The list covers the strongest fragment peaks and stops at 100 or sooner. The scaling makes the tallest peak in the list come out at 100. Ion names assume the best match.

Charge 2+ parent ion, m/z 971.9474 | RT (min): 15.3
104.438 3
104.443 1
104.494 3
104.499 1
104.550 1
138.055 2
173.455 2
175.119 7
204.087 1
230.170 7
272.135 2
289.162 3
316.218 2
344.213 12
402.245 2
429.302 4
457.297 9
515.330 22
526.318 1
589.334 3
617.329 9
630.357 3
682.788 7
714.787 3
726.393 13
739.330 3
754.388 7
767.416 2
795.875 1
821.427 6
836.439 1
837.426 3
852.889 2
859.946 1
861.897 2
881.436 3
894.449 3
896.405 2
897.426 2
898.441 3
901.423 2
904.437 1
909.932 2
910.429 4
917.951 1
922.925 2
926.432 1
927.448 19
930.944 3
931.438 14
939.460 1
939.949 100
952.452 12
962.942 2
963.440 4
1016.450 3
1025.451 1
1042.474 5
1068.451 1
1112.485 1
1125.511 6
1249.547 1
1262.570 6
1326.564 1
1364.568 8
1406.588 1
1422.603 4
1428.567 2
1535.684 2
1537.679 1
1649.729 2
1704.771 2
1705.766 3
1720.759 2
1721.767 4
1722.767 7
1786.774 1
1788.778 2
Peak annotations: y1 (175.12) | cleaved tag (230.17) | y2-NH3 (272.14) | y2 (289.16) | a1 (316.22) | b1 (344.21) | y3 (402.25) | a2 (429.30) | b2 (457.30) | y4 (515.33) | a3 (589.33) | b3 (617.33) | y5 (630.36) | b9^2 (714.79) | a4 (726.39) | b4 (754.39) | y6 (767.42) | b5-CH4SO (837.43) | b5 (901.42) | y7 (927.45) | precursor-CH4SO^2 (939.95) | b6-CH4SO (952.45) | precursor-H2O^2 (962.94) | precursor-NH3^2 (963.44) | b6 (1016.45) | y8-NH3 (1025.45) | y8 (1042.47) | b7-CH4SO (1112.49) | y9-CH4SO (1125.51) | b8-CH4SO (1249.55) | y10-CH4SO (1262.57) | y10 (1326.56) | b9-CH4SO (1364.57) | y11-CH4SO (1422.60) | b9 (1428.57) | y12-CH4SO (1535.68) | b12-CH4SO (1704.77) | b12-CH4SO M+1 (1705.77)
Suggested sequence: (+229.16)-NLC(+57.02)HM(+15.99)DC(+57.02)HDLLNR
Assignment confidence: confident, 99%
PTMs: a TMT 6/10/11-plex tag on the N-terminus, carbamidomethylation on C3, oxidation on M5 and carbamidomethylation on C7
Calculated mass: 1941.8811 Da
Error: -0.4 ppm
Explained intensity: 75%
Protein's organism: Homo sapiens
Precursor neutral mass: 1941.880 Da
Order taken from the database: none

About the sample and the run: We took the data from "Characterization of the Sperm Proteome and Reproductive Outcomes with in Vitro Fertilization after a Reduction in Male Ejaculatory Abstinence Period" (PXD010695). The sample was obtained from Homo sapiens. Sample details: material: sperm from semen; clinical group: normal. Enzyme used for proteolysis: trypsin. Instrument used: Orbitrap Fusion. Fragmentation used: HCD.